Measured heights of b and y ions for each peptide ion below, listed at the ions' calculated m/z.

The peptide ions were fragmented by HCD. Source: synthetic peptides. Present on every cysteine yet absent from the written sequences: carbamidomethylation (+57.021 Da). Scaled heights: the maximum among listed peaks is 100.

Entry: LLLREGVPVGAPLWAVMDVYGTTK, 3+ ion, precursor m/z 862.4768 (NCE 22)
• 147.113 — 3 y1
• 227.175 — 1 b2
• 248.160 — 7 y2
• 340.259 — 1 b3
• 349.208 — 9 y3
• 391.250 — 1 b7 2+
• 406.230 — 22 y4
• 439.777 — 6 b8 2+
• 489.311 — 4 b9 2+
• 496.361 — 1 b4
• 507.252 — 1 y9 2+
• 517.821 — 15 b10 2+
• 542.771 — 1 y10 2+
• 553.340 — 40 b11 2+
• 569.293 — 18 y5
• 601.866 — 22 b12 2+
• 625.403 — 1 b5
• 635.810 — 15 y11 2+
• 658.408 — 29 b13 2+
• 668.361 — 8 y6
• 682.425 — 1 b6
• 740.879 — 100 y13 2+
• 751.448 — 46 b14 2+
• 776.397 — 6 y14 2+
• 781.493 — 42 b7
• 783.388 — 32 y7
• 786.967 — 68 b15 2+
• 804.908 — 3 y15 2+
• 836.501 — 38 b16 2+
• 854.442 — 1 y16 2+
• 878.546 — 1 b8
• 902.021 — 9 b17 2+
• 902.969 — 20 y17 2+
• 914.429 — 52 y8
• 952.503 — 1 y18 2+
• 959.535 — 6 b18 2+
• 977.614 — 10 b9
• 1009.069 — 7 b19 2+
• 1013.497 — 44 y9
• 1034.636 — 5 b10
• 1084.534 — 42 y10
• 1090.600 — 5 b20 2+
• 1105.673 — 65 b11
• 1119.111 — 3 b21 2+
• 1169.635 — 1 b22 2+
• 1270.614 — 23 y11
• 1315.810 — 13 b13
• 1383.698 — 4 y12
• 1480.750 — 17 y13
• 1608.809 — 2 y15

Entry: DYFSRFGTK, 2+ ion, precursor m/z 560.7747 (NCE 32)
• 147.113 — 33 y1
• 248.160 — 7 y2
• 279.098 — 31 b2
• 305.182 — 7 y3
• 348.195 — 2 y6 2+
• 421.730 — 45 y7 2+
• 426.166 — 3 b3
• 452.250 — 9 y4
• 503.261 — 68 y8 2+
• 608.352 — 9 y5
• 669.299 — 11 b5
• 695.383 — 66 y6
• 842.452 — 100 y7
• 873.389 — 9 b7
• 974.437 — 11 b8
• 1005.515 — 1 y8

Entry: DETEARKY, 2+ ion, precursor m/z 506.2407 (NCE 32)
• 182.081 — 11 y1
• 245.077 — 40 b2
• 310.176 — 5 y2
• 333.682 — 4 y5 2+
• 346.124 — 9 b3
• 384.206 — 41 y6 2+
• 448.727 — 16 y7 2+
• 466.277 — 9 y3
• 537.314 — 50 y4
• 666.357 — 39 y5
• 767.405 — 100 y6
• 830.400 — 6 b7
• 896.447 — 6 y7